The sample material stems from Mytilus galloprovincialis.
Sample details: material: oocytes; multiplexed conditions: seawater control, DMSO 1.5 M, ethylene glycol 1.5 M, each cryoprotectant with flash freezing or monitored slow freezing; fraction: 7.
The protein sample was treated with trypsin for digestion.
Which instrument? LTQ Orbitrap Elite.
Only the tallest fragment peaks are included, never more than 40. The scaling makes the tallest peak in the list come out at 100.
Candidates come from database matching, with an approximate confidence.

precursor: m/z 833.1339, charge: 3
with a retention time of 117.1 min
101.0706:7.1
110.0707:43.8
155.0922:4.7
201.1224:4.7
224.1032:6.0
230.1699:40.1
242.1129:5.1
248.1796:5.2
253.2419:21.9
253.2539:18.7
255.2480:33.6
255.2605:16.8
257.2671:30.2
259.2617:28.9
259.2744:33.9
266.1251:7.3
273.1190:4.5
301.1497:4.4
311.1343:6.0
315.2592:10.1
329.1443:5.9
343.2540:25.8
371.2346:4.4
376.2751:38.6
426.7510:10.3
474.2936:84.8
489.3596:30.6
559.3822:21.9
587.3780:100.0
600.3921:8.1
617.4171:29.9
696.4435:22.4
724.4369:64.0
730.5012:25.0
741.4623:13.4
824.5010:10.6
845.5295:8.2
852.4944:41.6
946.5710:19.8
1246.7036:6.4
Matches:
* (+229.16)-IMIHQPSGSAGGSVTDIQIK(+229.16) (confidence 0.99)
Modified residues: a TMT 6/10/11-plex tag on the N-terminus and a TMT 6/10/11-plex tag on K20
Bond coverage: 11 of 19
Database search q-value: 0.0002
Source protein: ATP-dependent Clp protease proteolytic subunit (MGAL_10B021357, A0A8B6D587)
Location: 150-169
Organism: Mytilus galloprovincialis
Measured neutral mass: 2496.380 Da
Stretches of unproven order: P6-V14
Assignments:
immonium Q 101.0706
immonium H 110.0707
int. VT 201.1224
int. PSG-H2O 224.1032
cleaved tag 230.1699
int. PSG 242.1129
int. HQ 266.1251
int. GSAG 273.1190
int. GGSV 301.1497
a1 315.2592
int. PSGS 329.1443
b1 343.2540
y1 376.2751
b5^2 426.7510
b2 474.2936
y2 489.3596
a3 559.3822
b3 587.3780
y3-NH3 600.3921
y3 617.4171
a4 696.4435
b4 724.4369
y4 730.5012
a5 824.5010
y5 845.5295
b5 852.4944
y6 946.5710